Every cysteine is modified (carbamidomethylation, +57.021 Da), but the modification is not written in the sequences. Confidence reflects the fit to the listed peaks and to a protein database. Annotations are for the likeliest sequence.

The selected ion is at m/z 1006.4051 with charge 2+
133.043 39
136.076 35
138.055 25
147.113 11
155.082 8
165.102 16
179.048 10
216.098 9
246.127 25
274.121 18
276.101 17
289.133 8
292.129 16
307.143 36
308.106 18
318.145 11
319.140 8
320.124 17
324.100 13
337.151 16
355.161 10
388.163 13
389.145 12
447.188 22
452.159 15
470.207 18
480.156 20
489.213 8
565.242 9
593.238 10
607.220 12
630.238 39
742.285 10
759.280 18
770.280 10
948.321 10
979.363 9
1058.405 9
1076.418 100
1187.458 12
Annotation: 1076.418 [y8], 630.238 [y4], 133.043 [C(cam) immonium], 307.143 [y2], 136.076 [Y immonium], 246.127 [int CL-28], 447.188 [int PGYE], 480.156 [b4], 308.106 [int FC], 274.121 [int CL], 470.207 [y3], 759.280 [y5], 320.124 [b3], 292.129 [a3], 452.159 [a4], 388.163 [int CLN], 324.100 [int CY], 607.220 [int PGYEC], 1187.458 [y9-17], 147.113 [y1], 318.145 [int PGY], 593.238 [b5], 770.280 [int PGYECY], 216.098 [int NT], 565.242 [a5], 1058.405 [y8-18], 979.363 [y7], 489.213 [int CLNT], 155.082 [int PG], 289.133 [y2-18]
Candidates, best first:
1) N(deam)GFCLNTQPGYECYCK (confidence 98%)
Mods: deamidation on N1
Formula: C85H122N22O29S3
Precursor error: +2.3 ppm
Explained intensity: 81%
Bonds covered: 10 of 15
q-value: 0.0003

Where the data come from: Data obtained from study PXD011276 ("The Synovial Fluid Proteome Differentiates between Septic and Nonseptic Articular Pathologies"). The sample analysed here came from Equus caballus. Conditions of this sample: material: synovial fluid; health: osteoarthritis; extract: ProteoMiner low-abundance protein enrichment, on-bead tryptic digest. Enzyme used for proteolysis: trypsin. The data come from Q Exactive.